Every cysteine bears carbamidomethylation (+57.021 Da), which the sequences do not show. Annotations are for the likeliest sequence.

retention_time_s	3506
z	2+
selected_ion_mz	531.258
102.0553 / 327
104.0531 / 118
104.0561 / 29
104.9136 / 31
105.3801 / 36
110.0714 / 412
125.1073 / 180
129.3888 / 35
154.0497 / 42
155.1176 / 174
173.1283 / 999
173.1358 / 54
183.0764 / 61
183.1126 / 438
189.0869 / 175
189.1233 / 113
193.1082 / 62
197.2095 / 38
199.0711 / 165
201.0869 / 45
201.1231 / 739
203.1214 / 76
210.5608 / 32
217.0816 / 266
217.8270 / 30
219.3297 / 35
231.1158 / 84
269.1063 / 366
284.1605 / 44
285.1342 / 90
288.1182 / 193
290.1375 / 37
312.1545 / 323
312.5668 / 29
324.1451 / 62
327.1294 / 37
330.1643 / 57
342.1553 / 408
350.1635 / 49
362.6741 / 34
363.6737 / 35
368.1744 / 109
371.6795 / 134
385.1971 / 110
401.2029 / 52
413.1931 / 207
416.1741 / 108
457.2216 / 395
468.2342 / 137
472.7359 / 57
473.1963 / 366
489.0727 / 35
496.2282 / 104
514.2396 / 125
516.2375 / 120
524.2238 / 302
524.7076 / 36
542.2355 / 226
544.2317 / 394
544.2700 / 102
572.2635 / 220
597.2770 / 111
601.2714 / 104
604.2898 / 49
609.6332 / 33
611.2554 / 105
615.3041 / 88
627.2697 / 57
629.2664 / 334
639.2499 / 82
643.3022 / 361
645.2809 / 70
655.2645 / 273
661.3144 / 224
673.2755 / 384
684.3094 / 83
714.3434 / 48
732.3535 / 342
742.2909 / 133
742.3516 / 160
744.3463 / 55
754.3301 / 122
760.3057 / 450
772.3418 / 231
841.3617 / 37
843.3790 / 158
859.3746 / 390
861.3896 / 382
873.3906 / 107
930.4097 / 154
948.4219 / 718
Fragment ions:
| m/z | ion |
|---|---|
| 173.1283 | a2 |
| 201.1231 | b2 |
| 948.4219 | y9 |
| 183.1126 | b2-H2O |
| 110.0714 | immonium H |
| 342.1553 | GFH internal |
| 457.2216 | y4 |
| 861.3896 | y8 |
| 473.1963 | GFHM internal |
| 732.3535 | y7 |
| 102.0553 | immonium E |
| 312.1545 | b3-H2O |
| 661.3144 | y6 |
| 413.1931 | AGFH internal |
| 288.1182 | SEA internal |
| 742.3516 | b7 |
| 843.3790 | y8-H2O |
| 930.4097 | y9-H2O |
| 371.6795 | b7 2+ |
| 104.0531 | immonium M |
| 189.1233 | y2 |
| 368.1744 | HMV internal |
| 416.1741 | FHM internal |
| 873.3906 | b8 |
| 330.1643 | b3 |
| 401.2029 | b4 |
| 604.2898 | y5 |
| 362.6741 | b7-H2O 2+ |
Best match: LSEAGFHMVA, 0.99
Chemical formula: C47H72N12O14S; Share of listed intensity explained: 50%; Bonds covered: 8 of 9; Precursor neutral mass: 1060.501 Da; Termini: one end was not made by the enzyme; Residues the ladder does not order: V9-A10

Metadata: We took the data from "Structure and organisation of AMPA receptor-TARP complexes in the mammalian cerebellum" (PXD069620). The biological source of the sample is Sus scrofa domesticus. The sample: material: cerebellar synaptosome AMPA receptor complexes; treatment: GluA4 nanobody (Nb74) pull-down. Proteolytic enzyme: trypsin. The instrument in this experiment was Q Exactive Plus; ions were fragmented by HCD.